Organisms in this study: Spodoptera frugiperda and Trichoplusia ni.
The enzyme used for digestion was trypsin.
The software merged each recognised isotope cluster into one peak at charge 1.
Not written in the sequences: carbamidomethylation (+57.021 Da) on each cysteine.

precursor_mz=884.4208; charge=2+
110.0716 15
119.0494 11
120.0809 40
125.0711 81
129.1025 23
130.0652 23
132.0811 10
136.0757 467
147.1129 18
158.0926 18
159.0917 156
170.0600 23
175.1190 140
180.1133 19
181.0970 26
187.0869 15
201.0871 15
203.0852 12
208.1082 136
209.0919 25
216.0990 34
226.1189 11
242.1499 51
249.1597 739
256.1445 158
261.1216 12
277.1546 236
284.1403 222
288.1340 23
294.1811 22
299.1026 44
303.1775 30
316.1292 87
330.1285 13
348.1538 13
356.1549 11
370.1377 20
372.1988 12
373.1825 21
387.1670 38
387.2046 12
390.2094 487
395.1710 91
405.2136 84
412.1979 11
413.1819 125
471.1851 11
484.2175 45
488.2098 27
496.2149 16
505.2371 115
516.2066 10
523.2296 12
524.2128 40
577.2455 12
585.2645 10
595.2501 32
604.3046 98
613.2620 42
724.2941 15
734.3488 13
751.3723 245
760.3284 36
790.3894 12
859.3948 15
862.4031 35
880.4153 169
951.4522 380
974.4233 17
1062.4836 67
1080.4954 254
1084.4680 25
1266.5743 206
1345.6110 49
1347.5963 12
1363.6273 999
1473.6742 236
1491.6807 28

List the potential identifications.
YIQPWEAEFVDSQR (prob. 0.99)

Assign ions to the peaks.
y1 (175.1190), y2 (303.1775), y3 (390.2094), y4 (505.2371), y5 (604.3046), y6 (751.3723), y7 (880.4153), y8 (951.4522), y9 (1080.4954), y10 (1266.5743), y11 (1363.6273), y12 (1491.6807), b2 (277.1546), b3 (405.2136), y1-NH3 (158.0926), y3-H2O (372.1988), y3-NH3 (373.1825), y4-NH3 (488.2098), y6-NH3 (734.3488), y7-H2O (862.4031), y9-H2O (1062.4836), y11-H2O (1345.6110), y12-H2O (1473.6742), b3-H2O (387.2046), a2 (249.1597), EA internal (201.0871), SQ internal (216.0990), QP internal (226.1189), IQ internal (242.1499), PW-CO internal (256.1445), PW internal (284.1403), WE-CO internal (288.1340), WE internal (316.1292), EAE internal (330.1285), AEF internal (348.1538), WEA internal (387.1670), PWE-H2O internal (395.1710), QPW internal (412.1979), PWE internal (413.1819), PWEA internal (484.2175), WEAE internal (516.2066), PWEAE internal (613.2620), PWEAEF internal (760.3284), immonium F (120.0809), immonium Y (136.0757), immonium W (159.0917)